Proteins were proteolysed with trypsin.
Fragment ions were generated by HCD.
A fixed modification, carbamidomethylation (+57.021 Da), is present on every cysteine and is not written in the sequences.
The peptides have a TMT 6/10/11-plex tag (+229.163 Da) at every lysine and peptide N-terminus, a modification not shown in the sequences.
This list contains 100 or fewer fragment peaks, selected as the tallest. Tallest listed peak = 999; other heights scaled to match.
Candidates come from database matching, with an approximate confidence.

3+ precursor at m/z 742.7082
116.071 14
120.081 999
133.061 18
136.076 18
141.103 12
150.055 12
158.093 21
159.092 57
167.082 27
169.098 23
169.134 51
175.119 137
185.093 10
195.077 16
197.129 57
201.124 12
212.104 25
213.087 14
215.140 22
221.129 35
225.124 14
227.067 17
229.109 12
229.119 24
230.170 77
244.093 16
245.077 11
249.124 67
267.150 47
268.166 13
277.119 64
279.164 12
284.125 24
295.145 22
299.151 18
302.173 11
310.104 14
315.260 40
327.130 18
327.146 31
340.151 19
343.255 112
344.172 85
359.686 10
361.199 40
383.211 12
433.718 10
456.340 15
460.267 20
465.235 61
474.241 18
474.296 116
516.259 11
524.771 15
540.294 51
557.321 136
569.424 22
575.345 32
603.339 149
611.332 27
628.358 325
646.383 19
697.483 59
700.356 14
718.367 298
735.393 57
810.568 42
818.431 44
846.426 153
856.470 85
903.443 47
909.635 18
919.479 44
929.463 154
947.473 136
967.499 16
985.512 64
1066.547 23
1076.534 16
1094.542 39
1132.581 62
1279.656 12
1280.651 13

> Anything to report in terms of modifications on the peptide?
No, nothing to report.

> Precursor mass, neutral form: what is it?
Take the m/z, subtract 1.00728, multiply what remains by 3, and you get 2225.103 Da.

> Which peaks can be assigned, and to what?
y1 at 175.12, y2 at 361.20, y3 at 460.27, y4 at 557.32, y4 2+ at 279.16, y5 at 628.36, y7 at 856.47, y8 at 985.51, y9 at 1132.58, y10 at 1279.66, b1 at 343.26, b2 at 474.30, b3 at 603.34, b4 at 718.37, b5 at 846.43, b6 at 947.47, b7 at 1094.54, y1-NH3 at 158.09, y2-NH3 at 344.17, y4-NH3 at 540.29, y5-NH3 at 611.33, y8-H2O at 967.50, b4-H2O at 700.36, b6-H2O at 929.46, b7-H2O at 1076.53, a1 at 315.26, a3 at 575.35, a5 at 818.43, a6 at 919.48, a7 at 1066.55, AP-CO internal at 141.10, AP internal at 169.10, PV-CO internal at 169.13, PV internal at 197.13, LD-CO internal at 201.12, TF-CO internal at 221.13, ED-H2O internal at 227.07, LD internal at 229.12, DQ internal at 244.09, ED internal at 245.08, TF internal at 249.12, FF-CO internal at 267.15, APV internal at 268.17, FE internal at 277.12, DAP internal at 284.13, FF internal at 295.15, PVW internal at 383.21, imm F at 120.08, imm W at 159.09, tag ion at 230.17, y10 isotope at 1280.65

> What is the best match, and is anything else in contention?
{"IMEDQTFFELDAPVWR": "99%"}

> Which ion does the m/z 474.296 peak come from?
m/z 474.296 represents b2, namely the first 2 residues (IM), charge 1+.

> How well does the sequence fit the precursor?
The error is -0.1 ppm relative to the theoretical m/z of 742.7083.

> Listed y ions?
y1, y2, y3, y4, y5, y7, y8, y9 and y10.